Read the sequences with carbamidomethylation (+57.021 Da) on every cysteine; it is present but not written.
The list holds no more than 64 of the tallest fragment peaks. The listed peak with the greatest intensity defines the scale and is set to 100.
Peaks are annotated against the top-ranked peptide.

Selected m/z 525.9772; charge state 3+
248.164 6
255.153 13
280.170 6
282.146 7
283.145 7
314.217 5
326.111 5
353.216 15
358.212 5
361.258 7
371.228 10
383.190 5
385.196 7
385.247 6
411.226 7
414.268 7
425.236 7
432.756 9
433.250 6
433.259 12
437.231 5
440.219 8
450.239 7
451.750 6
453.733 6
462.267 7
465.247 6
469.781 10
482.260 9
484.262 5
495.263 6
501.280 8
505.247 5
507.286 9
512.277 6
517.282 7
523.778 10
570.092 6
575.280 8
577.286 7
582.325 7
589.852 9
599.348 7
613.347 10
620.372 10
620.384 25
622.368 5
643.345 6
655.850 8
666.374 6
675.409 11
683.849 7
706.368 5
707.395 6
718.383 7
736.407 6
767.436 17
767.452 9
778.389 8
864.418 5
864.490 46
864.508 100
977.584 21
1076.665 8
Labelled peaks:
282.146  b3-H2O
358.212  internal IPF
371.228  internal VAVT
432.756  y7²⁺
482.260  b5-H2O
599.348  b6
620.384  y5
767.452  y6
864.508  y7
977.584  y8
1076.665  y9
Assignment: EVAVTVIPFIMTKK, probability 90%
Modifications: none; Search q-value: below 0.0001; Residues whose order the peaks leave open: E1-T5, I10-K14

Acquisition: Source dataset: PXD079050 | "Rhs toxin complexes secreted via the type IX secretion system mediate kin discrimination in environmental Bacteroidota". The sample was sourced from Chryseobacterium nematophagum. Recorded for this sample: material: culture supernatant (secreted proteins); time: overnight culture; extract: TCA precipitation. Digest: trypsin. The data come from timsTOF HT.